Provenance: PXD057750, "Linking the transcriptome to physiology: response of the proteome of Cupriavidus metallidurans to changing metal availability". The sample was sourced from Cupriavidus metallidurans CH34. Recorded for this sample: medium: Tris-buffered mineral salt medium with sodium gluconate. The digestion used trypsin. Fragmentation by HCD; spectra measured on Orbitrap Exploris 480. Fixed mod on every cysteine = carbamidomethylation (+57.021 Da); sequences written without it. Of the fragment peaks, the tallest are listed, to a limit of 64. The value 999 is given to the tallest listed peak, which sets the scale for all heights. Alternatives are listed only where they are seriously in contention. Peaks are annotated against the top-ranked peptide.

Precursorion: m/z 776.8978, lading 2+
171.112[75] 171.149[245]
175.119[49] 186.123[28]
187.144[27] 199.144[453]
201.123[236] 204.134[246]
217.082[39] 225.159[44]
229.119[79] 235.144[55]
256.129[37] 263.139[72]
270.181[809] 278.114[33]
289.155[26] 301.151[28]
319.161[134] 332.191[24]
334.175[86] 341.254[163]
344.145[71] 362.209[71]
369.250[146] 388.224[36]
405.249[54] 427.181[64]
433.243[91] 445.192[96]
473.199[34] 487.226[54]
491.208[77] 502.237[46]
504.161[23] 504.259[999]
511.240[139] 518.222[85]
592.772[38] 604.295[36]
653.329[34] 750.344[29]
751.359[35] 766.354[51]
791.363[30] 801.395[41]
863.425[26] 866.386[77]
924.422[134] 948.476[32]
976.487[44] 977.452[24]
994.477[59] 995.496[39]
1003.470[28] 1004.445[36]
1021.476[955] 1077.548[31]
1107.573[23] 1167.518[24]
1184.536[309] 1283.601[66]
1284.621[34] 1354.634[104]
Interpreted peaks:
y1 175.119
y4 504.259
y6 766.354
y8 924.422
y9 1021.476
y9(2+) 511.240
y10 1184.536
y10(2+) 592.772
y11 1283.601
y12 1354.634
b2 199.144
b3 270.181
b4 369.250
y9-H2O 1003.470
y9-NH3 1004.445
y9-H2O(2+) 502.237
y10-NH3 1167.518
a2 171.149
a4 341.254
int VA 171.112
int VY-CO 235.144
int PGT 256.129
int VY 263.139
int AVY 334.175
int VAVY 433.243
int PGTFD 518.222
Putative IDs:
- VVAVYPGTFDPMTR 99%
Modified residues: none
Molecular formula: C71H109N17O20S
Calculated mass: 1551.7755 Da
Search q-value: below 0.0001
Observed mass: 1551.781 Da
Residues the ladder does not order: G7-T8, F9-D10, P11-T13